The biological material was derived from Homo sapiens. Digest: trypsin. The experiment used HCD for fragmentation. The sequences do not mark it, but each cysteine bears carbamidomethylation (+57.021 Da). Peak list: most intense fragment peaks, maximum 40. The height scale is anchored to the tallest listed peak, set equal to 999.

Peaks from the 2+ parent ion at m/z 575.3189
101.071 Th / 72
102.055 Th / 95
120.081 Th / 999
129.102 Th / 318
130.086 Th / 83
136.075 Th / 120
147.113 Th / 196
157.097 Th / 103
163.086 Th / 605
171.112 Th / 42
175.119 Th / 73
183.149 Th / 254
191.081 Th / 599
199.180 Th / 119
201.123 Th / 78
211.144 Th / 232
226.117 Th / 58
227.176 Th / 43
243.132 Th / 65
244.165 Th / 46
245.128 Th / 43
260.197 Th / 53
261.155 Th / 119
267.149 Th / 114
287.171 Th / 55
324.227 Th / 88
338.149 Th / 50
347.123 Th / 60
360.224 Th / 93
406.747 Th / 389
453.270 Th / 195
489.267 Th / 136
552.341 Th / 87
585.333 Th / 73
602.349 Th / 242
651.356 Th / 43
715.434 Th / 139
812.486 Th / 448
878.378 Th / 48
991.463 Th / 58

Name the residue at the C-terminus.
Lysine (K)

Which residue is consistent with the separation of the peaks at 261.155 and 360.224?
The distance between the peaks is 99.069, which fits the residue mass of valine (V), 99.068.

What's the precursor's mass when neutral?
Subtract 1.00728 from the m/z and multiply the result by 2: 1148.623 Da.

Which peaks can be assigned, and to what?
y1 +K = 147.11; y2 +N = 261.16; y3 +V = 360.22; y4 +E = 489.27; y5 +I = 602.35; y6 +L = 715.43; y7 +P = 812.49; y7++ = 406.75; b1 +[Carbamyl]-F = 191.08; b2 +F = 338.15; y1-H2O = 129.10; y1-NH3 = 130.09; a1 = 163.09; int. PL-CO = 183.15; int. LI-CO = 199.18; int. PL = 211.14; int. LI = 227.18; int. IE = 243.13; int. FP = 245.13; int. PLI = 324.23; int. PLIE = 453.27; int. PLIEV = 552.34; E immonium = 102.06; F immonium = 120.08

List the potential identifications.
[Carbamyl]-FFPLIEVNK, 99%